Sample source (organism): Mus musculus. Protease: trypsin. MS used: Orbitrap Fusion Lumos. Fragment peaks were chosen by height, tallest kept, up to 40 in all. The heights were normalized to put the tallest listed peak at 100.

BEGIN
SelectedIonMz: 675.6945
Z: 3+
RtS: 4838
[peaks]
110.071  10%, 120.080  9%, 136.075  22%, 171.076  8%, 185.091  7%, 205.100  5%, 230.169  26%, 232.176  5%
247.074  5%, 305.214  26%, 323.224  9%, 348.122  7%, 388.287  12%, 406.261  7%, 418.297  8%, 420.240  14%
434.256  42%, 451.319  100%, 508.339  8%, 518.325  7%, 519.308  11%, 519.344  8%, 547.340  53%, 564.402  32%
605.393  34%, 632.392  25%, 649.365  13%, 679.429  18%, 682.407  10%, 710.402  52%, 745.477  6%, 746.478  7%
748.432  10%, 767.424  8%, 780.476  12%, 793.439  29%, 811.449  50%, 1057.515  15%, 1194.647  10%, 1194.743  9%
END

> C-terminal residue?
That is lysine (K).

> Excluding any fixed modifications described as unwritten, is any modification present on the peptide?
Yes, as follows: a TMTpro tag on the N-terminus and a TMTpro tag on K12.

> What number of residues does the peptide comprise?
Its length is 12 residues.

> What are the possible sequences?
[+304.2071]-EIYTMDSTTDIK[+304.2071] [secure, 99%]

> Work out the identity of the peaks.
- 451.319: y1
- 564.402: y2
- 679.429: y3
- 780.476: y4
- 434.256: b1
- 547.340: b2
- 710.402: b3
- 811.449: b4
- 1057.515: b6
- 793.439: b4-H2O
- 406.261: a1
- 519.344: a2
- 682.407: a3
- 247.074: int(MD)
- 348.122: int(TMD)
- 136.075: imm(Y)
- 305.214: tag ion

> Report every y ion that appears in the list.
y1, y2, y3 and y4.

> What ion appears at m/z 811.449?
At m/z 811.449: b4, corresponding to the first 4 residues (EIYT), charge 1+.

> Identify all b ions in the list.
b1, b2, b3, b4 and b6.

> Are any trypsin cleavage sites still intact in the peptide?
None were missed.